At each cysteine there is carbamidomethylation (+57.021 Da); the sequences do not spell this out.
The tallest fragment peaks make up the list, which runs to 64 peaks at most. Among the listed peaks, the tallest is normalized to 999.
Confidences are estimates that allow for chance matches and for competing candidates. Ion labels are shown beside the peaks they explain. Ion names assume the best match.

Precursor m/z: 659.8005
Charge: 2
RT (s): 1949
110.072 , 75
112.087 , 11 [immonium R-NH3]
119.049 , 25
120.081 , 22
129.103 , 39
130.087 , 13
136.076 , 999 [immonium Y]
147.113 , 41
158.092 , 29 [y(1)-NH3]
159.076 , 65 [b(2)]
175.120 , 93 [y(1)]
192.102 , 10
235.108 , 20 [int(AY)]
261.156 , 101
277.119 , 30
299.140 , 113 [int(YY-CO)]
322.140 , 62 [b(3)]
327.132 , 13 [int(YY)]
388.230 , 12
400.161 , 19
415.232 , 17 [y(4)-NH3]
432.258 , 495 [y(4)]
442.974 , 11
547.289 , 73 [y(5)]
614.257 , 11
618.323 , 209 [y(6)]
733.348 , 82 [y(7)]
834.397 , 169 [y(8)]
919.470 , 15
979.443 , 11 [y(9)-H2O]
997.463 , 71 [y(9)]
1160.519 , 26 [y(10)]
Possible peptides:
1. SAYYTDAN(+0.98)TGVR [99%]
Chemical formula: C56H83N15O22
Theoretical neutral mass: 1317.5837 Da
Precursor error: +2.1 ppm
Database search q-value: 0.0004
Protein match: DUF3798 domain-containing protein (HMPREF9195_00036, A0AA87NW78)
Measured neutral mass: 1317.586 Da
Stretches of unproven order: S1-A2, T9-V11

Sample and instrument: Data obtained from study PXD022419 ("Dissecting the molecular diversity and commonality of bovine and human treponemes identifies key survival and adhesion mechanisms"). Sample details: organism: Treponema sp. T19; material: cell pellet. Digested with trypsin. Data were collected on Q Exactive.